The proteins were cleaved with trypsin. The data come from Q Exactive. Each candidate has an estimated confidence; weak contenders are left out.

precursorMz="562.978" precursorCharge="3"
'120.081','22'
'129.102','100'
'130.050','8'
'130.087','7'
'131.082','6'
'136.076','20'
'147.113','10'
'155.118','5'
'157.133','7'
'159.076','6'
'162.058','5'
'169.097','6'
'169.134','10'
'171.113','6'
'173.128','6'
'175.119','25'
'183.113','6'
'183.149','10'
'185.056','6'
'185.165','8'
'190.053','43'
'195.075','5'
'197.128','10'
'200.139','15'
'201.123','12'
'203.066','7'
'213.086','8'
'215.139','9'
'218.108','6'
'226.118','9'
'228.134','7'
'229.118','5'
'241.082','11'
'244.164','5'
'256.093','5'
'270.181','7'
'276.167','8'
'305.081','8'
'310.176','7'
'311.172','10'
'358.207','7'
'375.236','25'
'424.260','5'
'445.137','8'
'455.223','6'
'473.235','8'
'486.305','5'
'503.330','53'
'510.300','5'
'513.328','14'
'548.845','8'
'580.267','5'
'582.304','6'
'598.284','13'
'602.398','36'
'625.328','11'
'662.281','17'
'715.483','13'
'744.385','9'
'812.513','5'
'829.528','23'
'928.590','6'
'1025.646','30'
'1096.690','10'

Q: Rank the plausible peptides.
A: [+42.0106]-M[+15.9949]DSAKAPVNLVKVTR (secure, 99%)

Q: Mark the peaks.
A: internal SA-CO = 131.082, internal SA = 159.076, a1 = 162.058, internal AP = 169.097, internal PV-CO = 169.134, internal VT-CO = 173.128, y1 = 175.119, internal VT-H2O = 183.113, internal DS-H2O = 185.056, b1 = 190.053, internal PV = 197.128, internal AK = 200.139, internal VT = 201.123, internal DS = 203.066, internal NL = 228.134, b2-CH4SO = 241.082, y2 = 276.167, b2 = 305.081, internal PVN = 311.172, y3-NH3 = 358.207, y3 = 375.236, b4-H2O = 445.137, y4-NH3 = 486.305, y4 = 503.330, y9++ = 513.328, y10++ = 548.845, b6-CH4SO = 598.284, y5 = 602.398, b6 = 662.281, y6 = 715.483, y7 = 829.528, y8 = 928.590, y9 = 1025.646, y10 = 1096.690

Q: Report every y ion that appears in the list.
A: y1, y2, y3, y4, y5, y6, y7, y8, y9 and y10.

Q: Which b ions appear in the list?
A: b1, b2 and b6.